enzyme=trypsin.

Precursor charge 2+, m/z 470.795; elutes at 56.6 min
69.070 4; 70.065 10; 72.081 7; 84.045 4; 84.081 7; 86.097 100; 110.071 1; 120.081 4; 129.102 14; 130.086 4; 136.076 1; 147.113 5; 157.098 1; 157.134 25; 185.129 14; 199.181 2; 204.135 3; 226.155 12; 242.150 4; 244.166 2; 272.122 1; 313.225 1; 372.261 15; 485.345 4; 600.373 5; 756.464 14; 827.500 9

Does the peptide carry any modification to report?
No, none to report.

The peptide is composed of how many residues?
Its length is 9 residues.

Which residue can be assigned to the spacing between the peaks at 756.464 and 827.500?
Observed 71.036, residue mass 71.037, matched to alanine (A).

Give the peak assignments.
Imm-P	70.065
Imm-V	72.081
Imm-K-NH3	84.081
Imm-L/I	86.097
y1-H2O	129.102
y1-NH3	130.086
y1	147.113
GV internal	157.098
a2	157.134
b2	185.129
PK internal	226.155
b3	242.150
GVD internal	272.122
y3	372.261
y4	485.345
y5	600.373
y7	756.464
y8	827.500

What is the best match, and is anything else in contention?
IAGVDLPKK
Probability correct: 0.98
Alternative assignments: -

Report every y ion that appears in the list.
y1, y3, y4, y5, y7 and y8.

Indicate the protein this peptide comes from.
Small ribosomal subunit protein uS13 (rpsM, P56020, Helicobacter pylori), residues 4 to 12.

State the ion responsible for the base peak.
The identity of the m/z 86.097 peak is Imm-L/I: the immonium ion of leucine or isoleucine.

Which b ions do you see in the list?
b2 and b3.